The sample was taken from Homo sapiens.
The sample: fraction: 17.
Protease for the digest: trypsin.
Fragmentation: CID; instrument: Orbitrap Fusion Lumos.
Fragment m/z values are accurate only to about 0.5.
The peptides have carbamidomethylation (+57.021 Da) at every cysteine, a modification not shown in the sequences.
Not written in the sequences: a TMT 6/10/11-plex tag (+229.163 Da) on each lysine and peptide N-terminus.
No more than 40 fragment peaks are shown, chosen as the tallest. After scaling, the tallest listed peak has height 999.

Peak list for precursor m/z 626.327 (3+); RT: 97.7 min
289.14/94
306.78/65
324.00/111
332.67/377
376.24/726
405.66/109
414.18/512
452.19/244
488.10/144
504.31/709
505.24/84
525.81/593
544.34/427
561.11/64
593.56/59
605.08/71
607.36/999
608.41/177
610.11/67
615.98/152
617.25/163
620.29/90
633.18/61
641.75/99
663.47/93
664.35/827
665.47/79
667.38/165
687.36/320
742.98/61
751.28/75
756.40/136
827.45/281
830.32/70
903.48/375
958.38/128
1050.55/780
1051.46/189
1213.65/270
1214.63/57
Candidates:
1. TNVPDFFYCQK [near certain, 99%]
Chemical formula: C81[13C]8H131N17[15N]2O23S
Monoisotopic mass: 1875.9595 Da
Share of listed intensity explained: 84%
Bond coverage: 7 of 10
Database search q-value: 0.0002
Organism: Homo sapiens
Peaks accounted for:
332.67 y_3 2+
376.24 y_1
414.18 y_4 2+
452.19 b_6 2+
488.10 y_5 2+
504.31 y_2
505.24 y_2 M+1
525.81 b_7 2+
544.34 b_3
561.11 y_6 2+
607.36 b_8 2+
620.29 parent-H2O 3+
664.35 y_3
665.47 y_3 M+1
667.38 y_8 2+
687.36 b_9 2+
751.28 b_10 2+
756.40 b_5
827.45 y_4
903.48 b_6
1050.55 b_7
1051.46 b_7 M+1
1213.65 b_8
1214.63 b_8 M+1